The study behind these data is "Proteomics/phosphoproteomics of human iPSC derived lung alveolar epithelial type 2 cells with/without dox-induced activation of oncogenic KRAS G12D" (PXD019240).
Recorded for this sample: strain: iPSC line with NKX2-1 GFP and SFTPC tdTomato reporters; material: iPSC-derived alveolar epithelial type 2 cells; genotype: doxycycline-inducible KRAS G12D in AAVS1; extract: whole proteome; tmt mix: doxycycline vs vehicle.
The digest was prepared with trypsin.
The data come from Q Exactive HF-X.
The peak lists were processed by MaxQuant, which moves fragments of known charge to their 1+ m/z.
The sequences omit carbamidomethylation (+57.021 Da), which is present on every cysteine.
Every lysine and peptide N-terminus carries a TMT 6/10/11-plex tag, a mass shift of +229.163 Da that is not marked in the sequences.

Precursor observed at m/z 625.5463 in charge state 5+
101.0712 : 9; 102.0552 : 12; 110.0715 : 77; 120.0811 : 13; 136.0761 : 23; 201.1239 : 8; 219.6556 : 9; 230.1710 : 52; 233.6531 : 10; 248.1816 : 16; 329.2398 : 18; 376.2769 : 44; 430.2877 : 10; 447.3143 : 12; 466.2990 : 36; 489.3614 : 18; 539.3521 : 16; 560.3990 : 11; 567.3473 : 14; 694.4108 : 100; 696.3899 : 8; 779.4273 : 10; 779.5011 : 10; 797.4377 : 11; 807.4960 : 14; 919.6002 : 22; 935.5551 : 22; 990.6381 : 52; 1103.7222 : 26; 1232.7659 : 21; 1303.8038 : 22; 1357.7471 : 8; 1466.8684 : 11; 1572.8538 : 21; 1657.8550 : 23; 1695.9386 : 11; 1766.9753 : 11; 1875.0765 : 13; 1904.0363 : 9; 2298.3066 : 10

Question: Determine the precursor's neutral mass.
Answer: Using (m/z − 1.00728) × 5, the mass is 3122.695 Da.

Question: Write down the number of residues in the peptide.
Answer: Peptide length = 22 residues.

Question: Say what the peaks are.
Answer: 376.2769 = y1 +K; 919.6002 = y4 +AKD; 990.6381 = y5 +A; 1103.7222 = y6 +I; 1232.7659 = y7 +E; 1303.8038 = y8 +A; 1466.8684 = y9 +Y; 1695.9386 = y11 +ND; 1766.9753 = y12 +A; 1904.0363 = y13 +H; 329.2398 = b1 +V; 466.2990 = b2 +H; 233.6531 = b2^2; 694.4108 = b4 +LD; 807.4960 = b5 +I; 935.5551 = b6 +Q; 1357.7471 = b10; 1657.8550 = b13 +AND; 779.5011 = a5; 101.0712 = imm Q; 102.0552 = imm E; 110.0715 = imm H; 136.0761 = imm Y; 230.1710 = intact tag

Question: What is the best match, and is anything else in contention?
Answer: VHLDIQVGEHANDYAEIAAKDK
Match confidence: very high

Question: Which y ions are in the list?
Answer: y1, y4, y5, y6, y7, y8, y9, y11, y12 and y13.

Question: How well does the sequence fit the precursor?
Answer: Referenced to the computed m/z of 625.5467, the error is -0.6 ppm.

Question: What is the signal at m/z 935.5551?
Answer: The peak at m/z 935.5551 belongs to b6, i.e. the first 6 residues (VHLDIQ), charge 1+.

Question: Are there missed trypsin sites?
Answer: The number of missed sites is 1: after K20.